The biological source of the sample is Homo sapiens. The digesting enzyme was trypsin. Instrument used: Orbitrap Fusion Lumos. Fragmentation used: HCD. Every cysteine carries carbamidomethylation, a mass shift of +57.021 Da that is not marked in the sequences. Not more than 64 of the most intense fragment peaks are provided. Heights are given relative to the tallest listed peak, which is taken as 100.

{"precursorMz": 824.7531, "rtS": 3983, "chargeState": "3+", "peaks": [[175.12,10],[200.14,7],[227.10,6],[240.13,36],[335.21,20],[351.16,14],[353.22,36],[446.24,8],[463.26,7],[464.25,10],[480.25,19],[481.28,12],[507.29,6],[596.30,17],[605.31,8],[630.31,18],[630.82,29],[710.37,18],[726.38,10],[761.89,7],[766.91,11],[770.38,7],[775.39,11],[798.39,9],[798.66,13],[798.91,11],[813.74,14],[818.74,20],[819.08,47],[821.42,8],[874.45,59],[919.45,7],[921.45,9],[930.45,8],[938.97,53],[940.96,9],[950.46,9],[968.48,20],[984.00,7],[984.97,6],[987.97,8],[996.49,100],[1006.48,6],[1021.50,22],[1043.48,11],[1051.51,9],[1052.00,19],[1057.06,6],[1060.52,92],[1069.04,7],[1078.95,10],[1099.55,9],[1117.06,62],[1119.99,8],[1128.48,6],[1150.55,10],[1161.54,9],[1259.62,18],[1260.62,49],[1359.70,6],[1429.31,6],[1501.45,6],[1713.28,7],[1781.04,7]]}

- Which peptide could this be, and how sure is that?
  (-17.03)-QKLQDETNLRLEAENNLAAYR (99%)

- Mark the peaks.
  175.12 → y1+
480.25 → y4+
821.42 → y7+
950.46 → y8+
1021.50 → y9+
710.37 → y12++
766.91 → y13++
874.45 → y15++
938.97 → y16++
996.49 → y17++
1060.52 → y18++
1117.06 → y19++
240.13 → b2+
353.22 → b3+
481.28 → b4+
596.30 → b5+
605.31 → b10++
726.38 → b12++
761.89 → b13++
987.97 → y17-NH3++
1051.51 → y18-H2O++
1052.00 → y18-NH3++
335.21 → b3-H2O+
463.26 → b4-H2O+
464.25 → b4-NH3+
818.74 → precursor-H2O+++
819.08 → precursor-NH3+++